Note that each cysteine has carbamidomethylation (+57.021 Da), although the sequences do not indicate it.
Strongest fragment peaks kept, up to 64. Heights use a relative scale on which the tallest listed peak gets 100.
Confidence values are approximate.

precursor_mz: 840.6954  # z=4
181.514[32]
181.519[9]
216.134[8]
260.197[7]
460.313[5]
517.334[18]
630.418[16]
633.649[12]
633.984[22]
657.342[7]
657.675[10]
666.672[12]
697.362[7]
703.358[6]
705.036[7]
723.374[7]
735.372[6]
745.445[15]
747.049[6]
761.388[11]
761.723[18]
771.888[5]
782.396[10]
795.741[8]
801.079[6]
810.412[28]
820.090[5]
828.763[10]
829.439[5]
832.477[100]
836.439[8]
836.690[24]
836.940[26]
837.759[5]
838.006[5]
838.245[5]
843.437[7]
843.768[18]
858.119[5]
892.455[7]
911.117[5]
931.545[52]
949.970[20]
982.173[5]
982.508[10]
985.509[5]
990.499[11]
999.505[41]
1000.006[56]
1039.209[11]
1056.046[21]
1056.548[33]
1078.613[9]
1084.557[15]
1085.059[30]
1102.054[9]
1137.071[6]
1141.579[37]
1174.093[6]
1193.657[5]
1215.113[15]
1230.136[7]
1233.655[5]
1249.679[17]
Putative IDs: {"SKSSIGHPAESNPLHQLDVIGNFVSDLGSIIK": "99%"}
PTMs: none; Theoretical neutral mass: 3358.7521 Da; Mass error: +0.1 ppm; Intensity explained: 78%; Source protein: Cilia- and flagella-associated protein 73 (FAP73, M1V4Y8); Residues: 258-289; Taxon: Chlamydomonas reinhardtii; Neutral mass: 3358.752 Da; Residues the ladder does not order: S1-K2, S3-H7, P8-L14, Q16-L17, S29-I30, I31-K32
Peak labels: [(216.134, "b(2)"), (260.197, "y(2)"), (460.313, "y(4)"), (517.334, "y(5)"), (630.418, "y(6)"), (633.649, "b(18)^3+"), (633.984, "b(18)^3+ iso1"), (666.672, "b(19)^3+"), (697.362, "b(7)"), (703.358, "b(14)^2+"), (723.374, "b(21)^3+"), (745.445, "y(7)"), (761.388, "b(22)^3+"), (761.723, "b(22)^3+ iso1"), (771.888, "b(15)^2+"), (810.412, "b(23)^3+"), (832.477, "y(8)"), (836.439, "parent-17^4+"), (836.690, "parent-17^4+ iso1"), (836.940, "parent-17^4+ iso2"), (843.437, "b(24)^3+"), (843.768, "b(24)^3+ iso1"), (892.455, "b(17)^2+"), (931.545, "y(9)"), (949.970, "b(18)^2+"), (990.499, "b(19)-18^2+"), (999.505, "b(19)^2+"), (1000.006, "b(19)^2+ iso1"), (1056.046, "b(20)^2+"), (1056.548, "b(20)^2+ iso1"), (1078.613, "y(10)"), (1084.557, "b(21)^2+"), (1085.059, "b(21)^2+ iso1"), (1141.579, "b(22)^2+"), (1215.113, "b(23)^2+"), (1249.679, "y(12)")]

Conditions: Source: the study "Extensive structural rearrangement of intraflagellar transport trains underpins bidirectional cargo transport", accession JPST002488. Sampled organism(s): Chlamydomonas reinhardtii. Proteolytic enzyme: trypsin. Spectrometer: Orbitrap Eclipse.